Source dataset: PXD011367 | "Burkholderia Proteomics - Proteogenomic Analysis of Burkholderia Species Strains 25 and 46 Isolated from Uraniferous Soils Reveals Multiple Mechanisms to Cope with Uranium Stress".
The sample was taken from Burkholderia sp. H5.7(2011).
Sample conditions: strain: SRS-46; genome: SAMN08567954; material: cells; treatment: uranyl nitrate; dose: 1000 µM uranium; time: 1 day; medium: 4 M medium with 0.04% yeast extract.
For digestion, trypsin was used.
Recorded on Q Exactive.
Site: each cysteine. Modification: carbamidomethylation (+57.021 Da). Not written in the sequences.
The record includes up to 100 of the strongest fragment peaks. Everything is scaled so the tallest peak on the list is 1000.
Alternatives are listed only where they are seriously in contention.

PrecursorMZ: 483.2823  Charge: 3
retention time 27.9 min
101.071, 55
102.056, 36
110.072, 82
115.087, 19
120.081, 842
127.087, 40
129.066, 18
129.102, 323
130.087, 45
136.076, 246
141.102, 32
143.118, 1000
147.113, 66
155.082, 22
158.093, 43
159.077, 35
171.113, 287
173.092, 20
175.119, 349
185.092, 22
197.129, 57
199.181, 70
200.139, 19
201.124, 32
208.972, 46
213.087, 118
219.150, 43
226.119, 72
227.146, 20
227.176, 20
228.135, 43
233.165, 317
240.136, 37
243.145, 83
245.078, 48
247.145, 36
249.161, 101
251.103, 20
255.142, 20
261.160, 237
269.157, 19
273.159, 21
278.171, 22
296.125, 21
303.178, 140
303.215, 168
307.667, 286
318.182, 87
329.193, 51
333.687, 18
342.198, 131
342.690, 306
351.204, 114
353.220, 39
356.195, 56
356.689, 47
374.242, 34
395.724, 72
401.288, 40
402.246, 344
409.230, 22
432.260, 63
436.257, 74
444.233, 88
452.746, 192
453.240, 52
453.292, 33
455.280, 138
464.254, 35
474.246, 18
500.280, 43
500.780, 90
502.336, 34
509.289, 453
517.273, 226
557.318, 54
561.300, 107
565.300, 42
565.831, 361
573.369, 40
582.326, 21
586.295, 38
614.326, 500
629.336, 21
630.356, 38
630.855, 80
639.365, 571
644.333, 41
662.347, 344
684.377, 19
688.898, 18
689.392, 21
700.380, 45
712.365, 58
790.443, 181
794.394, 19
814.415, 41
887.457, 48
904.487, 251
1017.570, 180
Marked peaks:
y1+: 175.119
y2+: 303.215
y3+: 432.260
y4+: 561.300
y5+: 662.347
y6+: 790.443
y6++: 395.724
y7+: 904.487
y7++: 452.746
y8+: 1017.570
y8++: 509.289
y9++: 565.831
y10++: 639.365
y11++: 688.898
b2+: 171.113
b3+: 318.182
y1-NH3+: 158.093
y5-H2O+: 644.333
y7-NH3+: 887.457
y7-NH3++: 444.233
y8-NH3++: 500.780
y9-NH3++: 557.318
y10-H2O++: 630.356
y10-NH3++: 630.855
b9-NH3++: 500.280
a2+: 143.118
int. LL-CO: 199.181
int. LN-CO: 200.139
int. VF-CO: 219.150
int. LL: 227.176
int. LN: 228.135
int. FL-CO: 233.165
int. NK: 243.145
int. VF: 247.145
int. FL: 261.160
int. FLL: 374.242
imm E: 102.056
imm F: 120.081
Putative peptide: AVFLLNKTEEKR (high, 99%)
PTMs: none; Chemical formula: C65H110N18O19; Precursor error: +3.9 ppm; Bond coverage: 11 of 11; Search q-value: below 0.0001; Stretches of unproven order: none
Probable second peptide in the scan: YIDELNAGKDGPR/3 at m/z 483.25, with y3+ 329.193, y6+ 629.336, y7+ 700.380, y8+ 814.415